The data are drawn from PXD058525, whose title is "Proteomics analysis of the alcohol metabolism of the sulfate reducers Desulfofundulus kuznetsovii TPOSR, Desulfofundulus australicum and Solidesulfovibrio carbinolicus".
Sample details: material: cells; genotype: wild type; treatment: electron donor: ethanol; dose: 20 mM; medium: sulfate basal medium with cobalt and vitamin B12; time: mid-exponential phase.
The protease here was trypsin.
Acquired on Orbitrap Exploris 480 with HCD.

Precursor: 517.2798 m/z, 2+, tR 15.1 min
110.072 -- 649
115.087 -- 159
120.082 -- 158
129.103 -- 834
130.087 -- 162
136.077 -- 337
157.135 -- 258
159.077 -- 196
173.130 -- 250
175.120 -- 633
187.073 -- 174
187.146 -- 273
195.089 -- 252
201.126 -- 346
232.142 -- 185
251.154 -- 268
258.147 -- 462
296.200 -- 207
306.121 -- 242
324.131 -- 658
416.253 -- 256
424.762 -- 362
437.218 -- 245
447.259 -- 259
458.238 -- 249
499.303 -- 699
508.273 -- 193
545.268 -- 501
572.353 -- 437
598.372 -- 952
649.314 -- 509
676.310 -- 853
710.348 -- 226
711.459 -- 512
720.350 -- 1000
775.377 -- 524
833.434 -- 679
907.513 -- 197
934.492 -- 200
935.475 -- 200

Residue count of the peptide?
Residue count: 10.

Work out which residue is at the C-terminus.
R = arginine.

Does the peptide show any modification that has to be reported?
None.

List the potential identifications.
VTIATNMAGR, probability 99%

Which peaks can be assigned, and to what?
y1 = 175.120 | y2 = 232.142 | y6 = 649.314 | y7 = 720.350 | y8 = 833.434 | y9 = 934.492 | b2 = 201.126 | b3-H2O = 296.200 | a2 = 173.130 | p-H2O²⁺ = 508.273
Apparently also in the isolation window: SGIVMSPEGR, charge 2, m/z 516.76; its peaks: b3 = 258.147 | y4 = 458.238 | y5 = 545.268 | y6 = 676.310 | y7 = 775.377